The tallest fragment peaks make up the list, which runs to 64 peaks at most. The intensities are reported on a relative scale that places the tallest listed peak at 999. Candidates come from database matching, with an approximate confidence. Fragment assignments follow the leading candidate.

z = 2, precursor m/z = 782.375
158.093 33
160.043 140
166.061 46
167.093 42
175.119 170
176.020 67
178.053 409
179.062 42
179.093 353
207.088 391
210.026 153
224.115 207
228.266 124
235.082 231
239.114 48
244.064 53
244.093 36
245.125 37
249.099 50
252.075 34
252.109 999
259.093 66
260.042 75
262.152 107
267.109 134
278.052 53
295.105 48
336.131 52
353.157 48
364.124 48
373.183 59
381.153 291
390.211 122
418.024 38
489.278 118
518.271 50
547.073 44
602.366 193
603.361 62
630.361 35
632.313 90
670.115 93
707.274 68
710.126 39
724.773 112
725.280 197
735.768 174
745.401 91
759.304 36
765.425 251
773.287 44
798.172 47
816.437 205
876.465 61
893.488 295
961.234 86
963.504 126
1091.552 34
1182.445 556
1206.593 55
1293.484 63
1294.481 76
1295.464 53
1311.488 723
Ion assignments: {"175.12": "y1+ +R", "518.27": "y4+ +SQQ", "632.31": "y5+ +N", "745.40": "y6+ +L", "816.44": "y7+ +A", "963.50": "y8+ +F", "1091.55": "y9+ +Q", "1206.59": "y10+ +D", "259.09": "b2+ +EE", "158.09": "y1-NH3+"}
Top hit: EEVDQFALNSQQR [probable]
Formula: C65H102N20O25 | Theoretical neutral mass: 1562.7325 Da | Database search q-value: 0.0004 | Protein: 3-ketoacyl-CoA thiolase, mitochondrial (LOC112452516, A0A6J1PH02) | Position in protein: 179-191

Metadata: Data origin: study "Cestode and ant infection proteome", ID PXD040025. Organism of origin: Temnothorax nylanderi. Proteins were subjected to digestion with trypsin. Fragmentation by HCD; spectra measured on Q Exactive HF.